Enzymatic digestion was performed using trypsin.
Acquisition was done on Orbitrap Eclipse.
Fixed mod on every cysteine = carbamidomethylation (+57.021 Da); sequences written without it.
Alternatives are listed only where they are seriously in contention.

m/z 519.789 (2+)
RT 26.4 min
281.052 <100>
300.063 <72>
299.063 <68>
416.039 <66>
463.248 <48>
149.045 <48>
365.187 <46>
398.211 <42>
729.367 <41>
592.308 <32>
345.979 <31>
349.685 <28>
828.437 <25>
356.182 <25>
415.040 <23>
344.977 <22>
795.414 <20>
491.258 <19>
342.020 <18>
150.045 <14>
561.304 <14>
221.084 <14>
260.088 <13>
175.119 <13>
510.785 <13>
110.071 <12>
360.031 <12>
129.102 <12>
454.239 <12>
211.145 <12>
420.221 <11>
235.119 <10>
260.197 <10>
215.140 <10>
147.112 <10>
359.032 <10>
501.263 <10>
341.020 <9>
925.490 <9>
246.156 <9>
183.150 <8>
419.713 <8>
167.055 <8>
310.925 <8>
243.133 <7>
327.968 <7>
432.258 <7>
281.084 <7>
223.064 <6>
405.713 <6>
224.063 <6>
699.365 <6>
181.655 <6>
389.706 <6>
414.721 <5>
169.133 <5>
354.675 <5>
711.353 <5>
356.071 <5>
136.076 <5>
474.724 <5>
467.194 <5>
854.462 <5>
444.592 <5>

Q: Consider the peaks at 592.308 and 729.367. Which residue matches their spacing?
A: With a residue mass of 137.059, histidine (H) matches the gap of 137.059.

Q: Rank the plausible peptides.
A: LPVHTASGTR (near certain, 99%)

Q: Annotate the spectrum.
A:
y9++ 463.248
y7++ 365.187
y7 729.367
y6 592.308
y8 828.437
y7-H2O++ 356.182
y5 491.258
y1 175.119
prec-H2O++ 510.785
imm(H) 110.071
y9-H2O++ 454.239
b2 211.145
y4 420.221
y9 925.490
a2 183.150
y8-H2O++ 405.713
y8++ 414.721
y7-H2O 711.353

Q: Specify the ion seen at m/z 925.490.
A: m/z 925.490 is y9: the last 9 residues (PVHTASGTR), charge 1+.